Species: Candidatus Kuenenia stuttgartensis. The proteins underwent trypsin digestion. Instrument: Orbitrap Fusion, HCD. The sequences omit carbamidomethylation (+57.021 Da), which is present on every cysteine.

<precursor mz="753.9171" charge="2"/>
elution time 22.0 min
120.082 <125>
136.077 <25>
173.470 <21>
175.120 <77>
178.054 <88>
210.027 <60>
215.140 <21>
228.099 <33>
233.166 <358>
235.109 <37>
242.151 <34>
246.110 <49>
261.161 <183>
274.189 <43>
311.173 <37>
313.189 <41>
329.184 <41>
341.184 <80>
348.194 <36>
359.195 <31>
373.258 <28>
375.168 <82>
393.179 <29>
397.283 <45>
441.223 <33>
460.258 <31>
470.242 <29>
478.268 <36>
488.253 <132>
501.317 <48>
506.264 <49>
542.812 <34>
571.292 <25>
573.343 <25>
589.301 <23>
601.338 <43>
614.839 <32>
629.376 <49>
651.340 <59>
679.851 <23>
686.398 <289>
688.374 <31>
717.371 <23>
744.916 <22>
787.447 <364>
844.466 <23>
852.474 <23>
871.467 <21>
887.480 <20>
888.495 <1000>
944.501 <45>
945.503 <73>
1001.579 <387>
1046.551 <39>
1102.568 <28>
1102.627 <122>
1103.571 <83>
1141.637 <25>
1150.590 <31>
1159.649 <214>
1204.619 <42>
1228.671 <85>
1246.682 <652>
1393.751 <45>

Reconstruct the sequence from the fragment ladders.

For the precursor at m/z 753.9171 in charge state 2+, the neutral mass is 1505.820 Da.

Starting from water plus a proton (19.018), the y series reads from the C-terminus:
y1 175.120: +156.102 = R
y2 274.189: +99.069 = V
y3 373.258: +99.069 = V
y4 501.317: +128.059 = Q
y5 629.376: +128.059 = Q
y6 686.398: +57.022 = G
y7 787.447: +101.049 = T
y8 888.495: +101.048 = T
y9 1001.579: +113.084 = L/I
y10 1102.627: +101.048 = T
y11 1159.649: +57.022 = G
y12 1246.682: +87.033 = S
y13 1393.751: +147.069 = F
What remains between the final y ion and the whole peptide (MH+)? 113.08 = L/I

b series, read from the N-terminus, starting from a proton (1.007):
b2 261.161: +260.154 = a gap that fits F + L/I (order open)
b3 348.194: +87.033 = S
b5 506.264: +158.070 = a gap that fits A + S, or G + T (order open)

Result: IFSGTITTGQQVVR, 1505.820 Da (calculated). The mass differences alone cannot distinguish L from I.

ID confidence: firm
Assignments: imm F = 120.082 | y1 = 175.120 | internal-TI = 215.140 | internal-SGT-H2O = 228.099 | a2 = 233.166 | internal-FS = 235.109 | internal-SGT = 246.110 | b2 = 261.161 | y2 = 274.189 | b3 = 348.194 | internal-SGTI = 359.195 | y3 = 373.258 | internal-FSGT = 393.179 | a5 = 478.268 | b5-H2O = 488.253 | y4 = 501.317 | b5 = 506.264 | y10-H2O(2+) = 542.812 | b6-H2O = 601.338 | y12-H2O(2+) = 614.839 | y5 = 629.376 | y6 = 686.398 | y13-H2O(2+) = 688.374 | parent-H2O(2+) = 744.916 | y7 = 787.447 | y8-NH3 = 871.467 | y8 = 888.495 | y9 = 1001.579 | y10 = 1102.627 | y11-H2O = 1141.637 | y11 = 1159.649 | y12-H2O = 1228.671 | y12 = 1246.682 | y13 = 1393.751